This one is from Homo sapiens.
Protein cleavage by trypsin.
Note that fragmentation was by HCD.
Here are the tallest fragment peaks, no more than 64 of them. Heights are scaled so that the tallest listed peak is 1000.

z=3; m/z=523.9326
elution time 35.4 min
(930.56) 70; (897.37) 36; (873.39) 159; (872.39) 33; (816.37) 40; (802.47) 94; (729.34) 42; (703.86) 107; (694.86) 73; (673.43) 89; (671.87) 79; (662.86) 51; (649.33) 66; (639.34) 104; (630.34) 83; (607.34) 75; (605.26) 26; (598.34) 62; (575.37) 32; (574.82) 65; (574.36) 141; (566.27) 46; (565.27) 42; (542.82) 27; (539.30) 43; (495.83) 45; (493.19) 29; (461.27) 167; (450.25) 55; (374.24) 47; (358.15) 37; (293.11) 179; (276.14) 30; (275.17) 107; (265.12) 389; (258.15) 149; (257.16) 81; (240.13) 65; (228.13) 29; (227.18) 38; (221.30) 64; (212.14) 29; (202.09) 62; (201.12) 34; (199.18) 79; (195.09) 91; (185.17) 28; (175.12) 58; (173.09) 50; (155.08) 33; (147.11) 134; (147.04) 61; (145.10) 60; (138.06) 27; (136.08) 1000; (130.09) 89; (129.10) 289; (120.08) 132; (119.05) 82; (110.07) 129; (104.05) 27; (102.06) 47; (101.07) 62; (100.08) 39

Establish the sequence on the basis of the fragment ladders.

The 3+ precursor at m/z 523.9326 corresponds to a neutral mass of 1568.776 Da.

y ladder from the C-terminus, baseline water + proton = 19.018:
y1 147.11: +128.09 = K
y2 275.17: +128.06 = Q
y3 374.24: +99.07 = V
y4 461.27: +87.03 = S
y5 574.36: +113.09 = L/I
y6 673.43: +99.07 = V
y7 802.47: +129.04 = E
y8 930.56: +128.09 = K
Between the last y ion and the whole peptide (MH+): 639.22 = an unresolved gap

b series, N-terminal residue first, counted from a proton (1.007):
b2 293.11: +292.10 = maybe E + Y; order not shown
b4 493.19: +200.08 = maybe A + E; order not shown
b? 897.37: +404.18 = an unresolved gap

Between the cleavages of b 493.19 and y 930.56, by the precursor mass: 147.04 = M(+15.99)

What the steps support is <292.10><200.08>M[Oxidation]KEVLSVQK; they leave the rest open. Any L could be I.

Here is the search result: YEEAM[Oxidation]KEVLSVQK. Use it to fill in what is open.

292.10: YE, 292.106 by calculation
200.08: EA, 200.080 by calculation
The peptide's calculated mass is 1568.776 Da.

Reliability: high
Assignments: 101.07 is Imm-Q, 102.06 is Imm-E, 104.05 is Imm-M, 129.10 is y1-H2O, 130.09 is y1-NH3, 136.08 is Imm-Y, 147.11 is y1, 201.12 is int. LS, 228.13 is int. VQ, 257.16 is y2-H2O, 258.15 is y2-NH3, 265.12 is a2, 275.17 is y2, 276.14 is int. M[Oxidation]K, 293.11 is b2, 374.24 is y3, 461.27 is y4, 493.19 is b4, 539.30 is y9++, 542.82 is y10-CH4SO++, 574.36 is y5, 574.82 is y10++, 607.34 is y11-CH4SO++, 630.34 is y11-H2O++, 639.34 is y11++, 671.87 is y12-CH4SO++, 673.43 is y6, 694.86 is y12-H2O++, 703.86 is y12++, 802.47 is y7, 897.37 is b7, 930.56 is y8